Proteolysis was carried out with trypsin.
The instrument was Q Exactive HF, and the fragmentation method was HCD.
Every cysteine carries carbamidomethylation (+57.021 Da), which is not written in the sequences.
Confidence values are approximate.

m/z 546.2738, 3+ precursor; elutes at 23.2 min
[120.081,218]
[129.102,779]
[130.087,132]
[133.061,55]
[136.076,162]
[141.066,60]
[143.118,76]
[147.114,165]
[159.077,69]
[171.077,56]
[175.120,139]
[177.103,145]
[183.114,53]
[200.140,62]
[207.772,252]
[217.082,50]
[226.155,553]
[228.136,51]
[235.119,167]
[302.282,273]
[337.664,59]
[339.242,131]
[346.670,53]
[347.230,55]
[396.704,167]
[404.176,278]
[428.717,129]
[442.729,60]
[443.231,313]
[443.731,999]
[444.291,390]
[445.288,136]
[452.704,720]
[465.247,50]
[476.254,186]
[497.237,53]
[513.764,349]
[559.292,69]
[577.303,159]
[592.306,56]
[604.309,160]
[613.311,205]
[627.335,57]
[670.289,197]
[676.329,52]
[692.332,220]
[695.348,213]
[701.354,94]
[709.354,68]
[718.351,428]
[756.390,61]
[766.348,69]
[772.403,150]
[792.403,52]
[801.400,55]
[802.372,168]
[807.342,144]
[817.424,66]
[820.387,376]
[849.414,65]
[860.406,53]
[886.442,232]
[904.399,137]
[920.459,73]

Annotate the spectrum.
337.664 = b6-18^2 | 346.670 = b6^2 | 347.230 = y3 | 476.254 = b4 | 559.292 = b5-18 | 577.303 = b5 | 604.309 = y5 | 692.332 = b6 | 718.351 = y6 | 756.390 = b7-64 | 802.372 = b7-18 | 817.424 = y7 | 820.387 = b7

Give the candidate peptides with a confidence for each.
KM(+15.99)TVTDQVNCPKLS (prob. 99%)

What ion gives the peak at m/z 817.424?
The peak at m/z 817.424 comes from y7, that is, the last 7 residues (VNCPKLS), charge 1+.

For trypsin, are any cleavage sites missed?
Missed cleavage count: 2; located after K1 and K12.